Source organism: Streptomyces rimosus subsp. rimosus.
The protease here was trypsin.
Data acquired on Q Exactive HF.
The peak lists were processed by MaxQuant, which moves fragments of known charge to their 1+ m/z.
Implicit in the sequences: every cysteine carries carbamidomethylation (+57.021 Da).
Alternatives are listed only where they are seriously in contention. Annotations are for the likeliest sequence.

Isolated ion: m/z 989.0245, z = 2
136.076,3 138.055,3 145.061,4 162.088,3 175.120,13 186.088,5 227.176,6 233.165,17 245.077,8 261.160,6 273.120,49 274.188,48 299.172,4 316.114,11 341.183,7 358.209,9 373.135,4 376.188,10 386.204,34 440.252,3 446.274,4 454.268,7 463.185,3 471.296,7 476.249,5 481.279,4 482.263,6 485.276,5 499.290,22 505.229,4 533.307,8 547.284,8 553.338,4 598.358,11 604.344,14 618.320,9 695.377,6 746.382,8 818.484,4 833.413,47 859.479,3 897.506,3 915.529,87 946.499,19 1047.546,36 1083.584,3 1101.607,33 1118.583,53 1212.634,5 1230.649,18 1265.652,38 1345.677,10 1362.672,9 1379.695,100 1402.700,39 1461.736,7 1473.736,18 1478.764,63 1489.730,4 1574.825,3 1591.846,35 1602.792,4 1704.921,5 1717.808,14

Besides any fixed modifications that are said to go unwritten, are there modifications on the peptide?
None.

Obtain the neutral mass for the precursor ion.
The value is 1976.034 Da, the product of (m/z − 1.00728) and 2.

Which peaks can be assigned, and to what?
175.120 y1 | 274.188 y2 | 476.249 y4 | 547.284 y5 | 618.320 y6 | 746.382 y7 | 833.413 y8 | 946.499 y9 | 1047.546 y10 | 1118.583 y11 | 1265.652 y12 | 1379.695 y13 | 1478.764 y14 | 1591.846 y15 | 1704.921 y16 | 145.061 b2 | 273.120 b3 | 386.204 b4 | 499.290 b5 | 598.358 b6 | 1362.672 y13-17 | 1461.736 y14-17 | 1574.825 y15-17 | 481.279 b5-18 | 482.263 b5-17 | 695.377 b7-17 | 358.209 a4 | 471.296 a5 | 186.088 int(GQ) | 227.176 int(IL) | 299.172 int(GQI)

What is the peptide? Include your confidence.
  SGQILVNFATISQAASDVR | 99%